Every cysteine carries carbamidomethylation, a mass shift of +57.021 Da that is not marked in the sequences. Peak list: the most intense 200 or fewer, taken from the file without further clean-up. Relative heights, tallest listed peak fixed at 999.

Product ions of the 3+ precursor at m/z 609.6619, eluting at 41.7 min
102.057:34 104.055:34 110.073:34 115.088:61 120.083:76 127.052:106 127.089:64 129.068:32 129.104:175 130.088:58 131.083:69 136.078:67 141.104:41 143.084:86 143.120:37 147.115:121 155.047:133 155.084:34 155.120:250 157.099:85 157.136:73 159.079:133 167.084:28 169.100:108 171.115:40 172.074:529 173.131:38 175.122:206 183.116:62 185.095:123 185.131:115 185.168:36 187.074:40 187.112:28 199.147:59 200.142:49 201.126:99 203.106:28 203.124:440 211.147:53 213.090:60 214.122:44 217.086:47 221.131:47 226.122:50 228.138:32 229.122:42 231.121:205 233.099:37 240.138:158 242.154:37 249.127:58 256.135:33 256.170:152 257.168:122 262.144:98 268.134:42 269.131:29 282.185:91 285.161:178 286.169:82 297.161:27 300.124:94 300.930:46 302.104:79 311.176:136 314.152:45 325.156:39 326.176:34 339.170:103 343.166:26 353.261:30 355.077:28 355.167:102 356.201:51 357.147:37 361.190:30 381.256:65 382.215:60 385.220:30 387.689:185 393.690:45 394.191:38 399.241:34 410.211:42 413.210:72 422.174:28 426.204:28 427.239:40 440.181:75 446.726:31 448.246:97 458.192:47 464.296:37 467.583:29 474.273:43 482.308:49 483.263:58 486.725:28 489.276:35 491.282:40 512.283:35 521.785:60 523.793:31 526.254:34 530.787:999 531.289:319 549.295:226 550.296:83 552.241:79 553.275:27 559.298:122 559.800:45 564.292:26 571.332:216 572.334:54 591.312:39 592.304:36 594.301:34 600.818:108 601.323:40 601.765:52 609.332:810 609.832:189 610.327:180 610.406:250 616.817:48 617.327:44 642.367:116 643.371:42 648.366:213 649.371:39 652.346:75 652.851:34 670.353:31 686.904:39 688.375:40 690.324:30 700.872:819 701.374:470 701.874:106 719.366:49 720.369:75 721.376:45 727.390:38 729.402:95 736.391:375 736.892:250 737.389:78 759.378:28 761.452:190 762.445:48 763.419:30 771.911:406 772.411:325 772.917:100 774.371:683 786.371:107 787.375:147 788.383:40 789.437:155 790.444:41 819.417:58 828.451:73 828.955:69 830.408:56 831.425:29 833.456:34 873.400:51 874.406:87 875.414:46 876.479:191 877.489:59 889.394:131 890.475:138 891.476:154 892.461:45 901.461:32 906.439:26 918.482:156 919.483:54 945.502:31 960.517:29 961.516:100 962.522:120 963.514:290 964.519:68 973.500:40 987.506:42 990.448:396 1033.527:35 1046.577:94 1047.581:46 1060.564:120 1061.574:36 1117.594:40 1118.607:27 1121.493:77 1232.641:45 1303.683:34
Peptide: GNIAAPAGEKEFAPIADR
Match probability: 0.99
PTMs: none | Calculated mass: 1825.9323 Da | Precursor error: +17.3 ppm | Matched intensity: 35% | Cleavages seen: 15 of 17 | Precursor neutral mass: 1825.964 Da | Cleavage: one end was not made by the enzyme | Order not fixed by the main ion series: G1-N2, A16-D17
Interpreted peaks: immonium E at 102.057, immonium F at 120.083, b2-NH3 at 155.047, b2 at 172.074, y1 at 175.122, internal-PAG at 226.122, internal-AAP at 240.138, internal-IAA at 256.170, a3 at 257.168, b3-NH3 at 268.134, internal-API at 282.185, b3 at 285.161, y5++ at 286.169, internal-APAG at 297.161, internal-AAPA at 311.176, b4-NH3 at 339.170, internal-PAGE at 355.167, b4 at 356.201, y3 at 361.190, a5 at 399.241, b5-NH3 at 410.211, b5 at 427.239, y4 at 474.273, internal-PAGEK at 483.263, y9++ at 523.793, y5 at 571.332, y5 isotope at 572.334, y6 at 642.367, y6 isotope at 643.371, b8 at 652.346, y13++ at 700.872, y13++ isotope at 701.374, y13++ 2nd isotope at 701.874, y14-H2O++ at 727.390, y14++ at 736.391, y14++ isotope at 736.892, y14++ 2nd isotope at 737.389, y15++ at 771.911, y15++ isotope at 772.411, y15++ 2nd isotope at 772.917, y7 at 789.437, y7 isotope at 790.444, y16++ at 828.451, y16++ isotope at 828.955, y17-H2O++ at 876.479, b10-H2O at 891.476, b10-NH3 at 892.461, y8-NH3 at 901.461, y8 at 918.482, y8 isotope at 919.483, y9 at 1046.577, y9 isotope at 1047.581, y11 at 1232.641, y12 at 1303.683

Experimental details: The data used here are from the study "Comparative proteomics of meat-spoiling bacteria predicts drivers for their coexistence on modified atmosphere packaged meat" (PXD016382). Recorded for this sample: material: bacterial cells; medium: meat simulation medium; time: exponential growth phase. Protease for the digest: trypsin. The spectra come from Q Exactive HF-X, and fragmentation was by HCD.